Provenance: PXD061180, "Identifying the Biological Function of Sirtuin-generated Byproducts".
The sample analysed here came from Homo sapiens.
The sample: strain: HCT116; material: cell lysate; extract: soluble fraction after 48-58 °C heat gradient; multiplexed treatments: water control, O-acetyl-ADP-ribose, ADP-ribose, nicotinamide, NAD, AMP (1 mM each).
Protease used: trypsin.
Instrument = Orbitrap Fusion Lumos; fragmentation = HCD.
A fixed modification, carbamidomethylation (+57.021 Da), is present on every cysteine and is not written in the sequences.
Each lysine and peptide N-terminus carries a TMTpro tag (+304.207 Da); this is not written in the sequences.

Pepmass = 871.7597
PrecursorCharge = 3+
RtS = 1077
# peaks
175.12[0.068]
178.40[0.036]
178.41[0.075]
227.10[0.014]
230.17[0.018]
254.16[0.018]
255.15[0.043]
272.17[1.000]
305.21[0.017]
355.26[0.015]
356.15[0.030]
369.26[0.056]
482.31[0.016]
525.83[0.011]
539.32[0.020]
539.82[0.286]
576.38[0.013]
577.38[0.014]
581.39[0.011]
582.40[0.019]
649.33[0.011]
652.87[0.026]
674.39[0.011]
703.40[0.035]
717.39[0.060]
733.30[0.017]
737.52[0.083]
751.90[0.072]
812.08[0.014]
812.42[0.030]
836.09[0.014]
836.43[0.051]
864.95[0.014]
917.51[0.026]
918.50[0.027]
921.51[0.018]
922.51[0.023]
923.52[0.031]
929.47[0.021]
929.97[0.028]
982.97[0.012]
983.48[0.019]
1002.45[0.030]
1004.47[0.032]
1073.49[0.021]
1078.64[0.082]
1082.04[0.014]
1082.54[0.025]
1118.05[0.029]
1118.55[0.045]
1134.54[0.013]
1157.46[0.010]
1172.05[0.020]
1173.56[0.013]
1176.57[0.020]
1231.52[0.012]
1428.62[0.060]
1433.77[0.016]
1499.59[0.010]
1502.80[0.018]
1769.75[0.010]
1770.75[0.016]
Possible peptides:
1. KPEDPEECP[Oxidation]EEVYDPR, likely
Observed mass: 2612.257 Da
Peaks accounted for: 175.12 (y1), 272.17 (y2), 649.33 (y5), 737.52 (b1), 369.26 (b1^2), 482.31 (b3^2), 1078.64 (b4), 539.82 (b4^2), 652.87 (b6^2), 1433.77 (b7), 717.39 (b7^2), 982.97 (b11^2), 254.16 (y2-H2O), 255.15 (y2-NH3), 1002.45 (y8-H2O), 227.10 (internal-PE), 356.15 (internal-PEE), 305.21 (cleaved tag), 983.48 (b11^2 M+1)